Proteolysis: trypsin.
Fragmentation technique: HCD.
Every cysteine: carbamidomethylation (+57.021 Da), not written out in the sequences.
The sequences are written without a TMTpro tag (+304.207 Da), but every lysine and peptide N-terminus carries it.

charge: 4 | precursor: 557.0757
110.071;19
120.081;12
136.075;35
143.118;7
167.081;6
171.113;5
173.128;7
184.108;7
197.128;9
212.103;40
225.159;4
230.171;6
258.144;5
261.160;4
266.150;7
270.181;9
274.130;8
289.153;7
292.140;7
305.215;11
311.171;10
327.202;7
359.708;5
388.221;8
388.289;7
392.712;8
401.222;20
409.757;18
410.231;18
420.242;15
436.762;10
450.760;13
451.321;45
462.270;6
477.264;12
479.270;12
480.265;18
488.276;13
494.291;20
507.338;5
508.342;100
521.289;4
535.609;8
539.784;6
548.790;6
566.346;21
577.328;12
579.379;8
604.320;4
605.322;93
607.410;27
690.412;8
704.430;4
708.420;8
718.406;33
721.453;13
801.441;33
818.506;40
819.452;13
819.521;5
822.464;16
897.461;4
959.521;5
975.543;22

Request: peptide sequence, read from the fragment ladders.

The neutral mass calculated from the precursor m/z 557.0757 and charge 4+ is 2224.274 Da.

For the y series, read from the C-terminus and start from water plus a proton (19.018):
y1 451.321: +432.303 = K(+304.21)
y2 508.342: +57.021 = G
y3 607.410: +99.068 = V
y4 721.453: +114.043 = N
y5 818.506: +97.053 = P
The whole peptide (MH+) lies 1406.77 above the last y ion, matching residues not identified by this step

b ladder, read from the N-terminal end, beginning with a proton (1.007):
b1 420.242: +419.235 = D with the terminal +304.21
b2 477.264: +57.022 = G
b3 605.322: +128.058 = Q
b4 718.406: +113.084 = L/I
b5 819.452: +101.046 = T
b? 975.543: +156.091 = a gap that may be R, or G + V (this step gives no order)

The complement of y 818.506 lies 432.24 from b 975.543: residues not identified by this step

What the steps support is DGQLT<gap 156.091><gap 432.24>PNVGK; they leave the rest open. Any L could be I.

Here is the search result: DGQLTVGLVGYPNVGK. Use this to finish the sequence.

VG accounts for the 156.091 gap (calc. 156.090).
LVGY accounts for the 432.24 gap (calc. 432.237).
The whole peptide comes to 2224.271 Da, against 2224.274 measured.

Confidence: 99%
Fragment matches:
imm Y: 136.075
internal-GL-CO: 143.118
internal-GL: 171.113
internal-PN-CO: 184.108
internal-PN: 212.103
internal-TVG: 258.144
internal-VGL: 270.181
intact tag: 305.215
internal-PNV: 311.171
internal-GLVG: 327.202
y_5²⁺: 409.757
b_1: 420.242
y_1: 451.321
b_2: 477.264
y_2: 508.342
a_3: 577.328
b_3: 605.322
y_3: 607.410
a_4: 690.412
y_4-NH3: 704.430
b_4: 718.406
y_4: 721.453
b_5-H2O: 801.441
y_5: 818.506
b_5: 819.452
b_7: 975.543